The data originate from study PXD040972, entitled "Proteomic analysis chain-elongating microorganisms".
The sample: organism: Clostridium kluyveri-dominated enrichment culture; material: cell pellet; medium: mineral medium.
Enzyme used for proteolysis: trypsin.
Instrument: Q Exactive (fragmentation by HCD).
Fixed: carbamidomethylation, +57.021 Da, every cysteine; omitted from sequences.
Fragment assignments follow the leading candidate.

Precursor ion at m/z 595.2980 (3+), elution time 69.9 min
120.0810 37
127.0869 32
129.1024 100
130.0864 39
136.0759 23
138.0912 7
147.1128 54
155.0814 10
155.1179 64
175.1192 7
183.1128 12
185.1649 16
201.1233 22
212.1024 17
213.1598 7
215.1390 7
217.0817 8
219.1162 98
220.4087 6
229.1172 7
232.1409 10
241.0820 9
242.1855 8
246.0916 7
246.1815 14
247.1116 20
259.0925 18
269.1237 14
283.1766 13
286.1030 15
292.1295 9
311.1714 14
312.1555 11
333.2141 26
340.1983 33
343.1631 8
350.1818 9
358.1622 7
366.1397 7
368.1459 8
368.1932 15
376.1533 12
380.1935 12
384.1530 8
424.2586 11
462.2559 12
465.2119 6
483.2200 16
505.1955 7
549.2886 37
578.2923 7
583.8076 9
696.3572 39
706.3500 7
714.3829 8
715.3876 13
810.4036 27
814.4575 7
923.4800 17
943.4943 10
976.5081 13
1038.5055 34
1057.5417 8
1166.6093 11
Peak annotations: 147.1128 y1 | 246.1815 y2 | 333.2141 y3 | 462.2559 y4 | 549.2886 y5 | 696.3572 y6 | 810.4036 y7 | 923.4800 y8 | 1038.5055 y9 | 1166.6093 y10 | 583.8076 y10^2 | 247.1116 b2 | 376.1533 b3 | 505.1955 b4 | 129.1024 y1-H2O | 130.0864 y1-NH3 | 183.1128 b2-CH4SO | 312.1555 b3-CH4SO | 219.1162 a2 | 201.1233 VE-CO internal | 217.0817 SE internal | 229.1172 VE internal | 241.0820 EE-H2O internal | 242.1855 IK internal | 259.0925 EE internal | 343.1631 DIN internal | 358.1622 VEE internal | 120.0810 imm. F
Plausible peptides: {"M(+15.99)VEEIKDINFSESVK": "almost certain, 99%"}
Modifications: oxidation on M1
Monoisotopic mass: 1782.8710 Da
Precursor error: +0.7 ppm